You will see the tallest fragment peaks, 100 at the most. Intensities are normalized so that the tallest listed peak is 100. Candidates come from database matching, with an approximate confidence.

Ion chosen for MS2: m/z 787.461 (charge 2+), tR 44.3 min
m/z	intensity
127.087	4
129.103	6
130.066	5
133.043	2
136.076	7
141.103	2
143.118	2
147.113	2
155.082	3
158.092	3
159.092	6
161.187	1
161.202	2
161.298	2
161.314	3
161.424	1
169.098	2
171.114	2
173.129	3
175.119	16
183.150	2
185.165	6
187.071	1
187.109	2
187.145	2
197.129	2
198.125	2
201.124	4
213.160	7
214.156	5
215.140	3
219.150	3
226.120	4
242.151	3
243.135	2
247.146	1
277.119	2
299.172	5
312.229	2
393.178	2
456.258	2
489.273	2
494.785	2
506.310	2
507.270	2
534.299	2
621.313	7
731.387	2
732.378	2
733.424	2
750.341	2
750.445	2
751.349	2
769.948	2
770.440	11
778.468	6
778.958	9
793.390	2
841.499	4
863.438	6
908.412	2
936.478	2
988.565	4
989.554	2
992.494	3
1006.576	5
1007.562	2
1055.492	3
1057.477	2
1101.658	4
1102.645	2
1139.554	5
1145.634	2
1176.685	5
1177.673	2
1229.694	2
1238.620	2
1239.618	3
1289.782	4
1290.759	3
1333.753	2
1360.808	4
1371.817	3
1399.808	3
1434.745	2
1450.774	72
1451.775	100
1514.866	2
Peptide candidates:
1. [+57.0215]-RALGISSVFLQGLR (confidence 0.80)
Observed mass: 1572.907 Da
Marked peaks: 175.12 y1 +R, 733.42 y6, 1006.58 y9 +SSV, 1176.69 y11 +GI, 1289.78 y12 +L, 1360.81 y13 +A, 841.50 b8, 988.57 b9 +F, 494.79 b9^2, 1101.66 b10 +L, 1229.69 b11 +Q, 1399.81 b13 +GL, 158.09 y1-NH3, 456.26 y4-NH3, 989.55 y9-NH3, 1102.65 y10-NH3, 1371.82 a13, 778.47 precursor-H2O^2, 778.96 precursor-NH3^2

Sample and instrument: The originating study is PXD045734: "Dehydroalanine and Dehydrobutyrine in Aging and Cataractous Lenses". The biological material was derived from Homo sapiens. Conditions of this sample: material: lens fiber cells; extract: urea-insoluble fraction. Enzymatic digestion was performed using trypsin. Peptides were fragmented with HCD and the spectra were recorded on Q Exactive.